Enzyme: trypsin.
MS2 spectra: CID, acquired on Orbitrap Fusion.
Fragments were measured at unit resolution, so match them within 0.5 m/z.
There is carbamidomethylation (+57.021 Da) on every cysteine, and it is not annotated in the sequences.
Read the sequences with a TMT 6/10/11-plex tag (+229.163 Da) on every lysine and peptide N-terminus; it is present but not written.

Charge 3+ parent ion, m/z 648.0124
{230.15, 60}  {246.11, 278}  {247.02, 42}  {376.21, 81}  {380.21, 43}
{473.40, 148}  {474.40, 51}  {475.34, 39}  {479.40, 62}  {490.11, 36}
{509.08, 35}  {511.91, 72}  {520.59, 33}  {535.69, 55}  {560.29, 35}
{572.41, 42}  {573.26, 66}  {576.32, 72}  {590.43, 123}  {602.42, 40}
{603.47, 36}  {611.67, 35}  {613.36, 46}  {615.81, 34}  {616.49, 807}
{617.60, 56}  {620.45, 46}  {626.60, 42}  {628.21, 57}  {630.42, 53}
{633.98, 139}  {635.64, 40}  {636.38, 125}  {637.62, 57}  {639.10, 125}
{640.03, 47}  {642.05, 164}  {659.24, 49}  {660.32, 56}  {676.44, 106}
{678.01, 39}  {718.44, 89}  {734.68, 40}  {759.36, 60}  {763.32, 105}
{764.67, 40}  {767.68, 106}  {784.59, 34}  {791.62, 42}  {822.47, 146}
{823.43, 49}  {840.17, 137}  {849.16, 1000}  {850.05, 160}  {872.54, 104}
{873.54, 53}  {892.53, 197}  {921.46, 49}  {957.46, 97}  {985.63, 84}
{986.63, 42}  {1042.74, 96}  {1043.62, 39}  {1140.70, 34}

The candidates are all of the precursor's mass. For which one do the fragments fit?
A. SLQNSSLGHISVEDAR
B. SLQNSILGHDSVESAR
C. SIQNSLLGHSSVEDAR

Choice C, SIQNSLLGHSSVEDAR. Count of matched b and y ions: 8 for A, 12 for B and 16 for C.

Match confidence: high, 99%
Peaks accounted for: y2 (246.11) | y9 2+ (479.40) | b9 2+ (590.43) | b10 2+ (633.98) | parent-H2O 3+ (642.05) | y6 (676.44) | b5 (759.36) | y7 (763.32) | b13 2+ (791.62) | b14-H2O 2+ (840.17) | b14 2+ (849.16) | b6 (872.54) | b6 13C (873.54) | y9 (957.46) | b7 (985.63) | b7 13C (986.63) | b8 (1042.74) | b8 13C (1043.62)